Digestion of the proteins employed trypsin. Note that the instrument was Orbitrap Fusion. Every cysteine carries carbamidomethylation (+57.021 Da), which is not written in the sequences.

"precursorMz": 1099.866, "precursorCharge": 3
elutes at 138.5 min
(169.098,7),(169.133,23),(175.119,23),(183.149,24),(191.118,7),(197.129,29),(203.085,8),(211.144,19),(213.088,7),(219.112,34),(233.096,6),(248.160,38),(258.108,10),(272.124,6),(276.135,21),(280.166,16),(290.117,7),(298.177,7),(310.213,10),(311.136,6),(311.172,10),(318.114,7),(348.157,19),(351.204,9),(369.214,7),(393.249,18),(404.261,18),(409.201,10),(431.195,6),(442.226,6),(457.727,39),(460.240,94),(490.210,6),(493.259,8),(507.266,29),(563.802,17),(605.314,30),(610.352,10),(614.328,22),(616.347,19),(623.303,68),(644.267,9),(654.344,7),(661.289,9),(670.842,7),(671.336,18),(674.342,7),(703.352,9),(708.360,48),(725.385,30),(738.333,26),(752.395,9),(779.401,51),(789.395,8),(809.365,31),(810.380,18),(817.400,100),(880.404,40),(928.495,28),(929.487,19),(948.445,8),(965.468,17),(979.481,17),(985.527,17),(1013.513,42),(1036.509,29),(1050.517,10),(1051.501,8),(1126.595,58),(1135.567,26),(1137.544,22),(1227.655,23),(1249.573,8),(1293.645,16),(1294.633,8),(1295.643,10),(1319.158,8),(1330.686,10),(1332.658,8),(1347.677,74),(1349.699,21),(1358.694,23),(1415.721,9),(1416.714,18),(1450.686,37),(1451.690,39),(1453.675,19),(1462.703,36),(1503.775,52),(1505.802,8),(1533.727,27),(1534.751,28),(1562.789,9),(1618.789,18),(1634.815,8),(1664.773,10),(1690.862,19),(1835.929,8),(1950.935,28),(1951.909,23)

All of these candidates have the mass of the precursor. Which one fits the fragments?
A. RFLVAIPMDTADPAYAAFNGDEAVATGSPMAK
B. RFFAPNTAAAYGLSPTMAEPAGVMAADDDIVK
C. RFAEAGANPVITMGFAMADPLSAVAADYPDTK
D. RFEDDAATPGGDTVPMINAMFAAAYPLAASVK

Result: C, RFAEAGANPVITMGFAMADPLSAVAADYPDTK. Per candidate, the matched b and y ions number 1 for A, 0 for B, 29 for C and 0 for D.

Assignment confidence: 99%
Fragment assignments: y2 +TK at 248.16, y4 +PD at 460.24, y5 +Y at 623.30, y6 +D at 738.33, y7 +A at 809.37, y8 +A at 880.40, y9 +V at 979.48, y10 +A at 1050.52, y11 +S at 1137.54, y13 +PL at 1347.68, y13++ at 674.34, y14 +D at 1462.70, y15 +A at 1533.73, y16 +M at 1664.77, b7 at 703.35, b8 +N at 817.40, b8++ at 409.20, b9++ +P at 457.73, b10 +V at 1013.51, b10++ at 507.27, b11 +I at 1126.60, b11++ at 563.80, b12 +T at 1227.66, b12++ at 614.33, b13 +M at 1358.69, b14 +G at 1415.72, b14++ at 708.36, b15 +F at 1562.79, b19 at 1950.94, y4-H2O at 442.23, y29-NH3++ at 1453.68, b12-H2O++ at 605.31, b13-H2O++ at 670.84, b13-NH3++ at 671.34, a8 at 789.40, a10 at 985.53, a13 at 1330.69, int PV-CO at 169.13, int PL-CO at 183.15, int FA-CO at 191.12, int PV at 197.13, int AM at 203.09, int PL at 211.14, int DP at 213.09, int FA at 219.11, int TM at 233.10, int EAG at 258.11, int AEA at 272.12, int GFA at 276.14, int PLS-H2O at 280.17, int TMG at 290.12, int PLS at 298.18, int PVI at 310.21, int NPV at 311.17, int MAD at 318.11, int FAE at 348.16, int PLSA at 369.21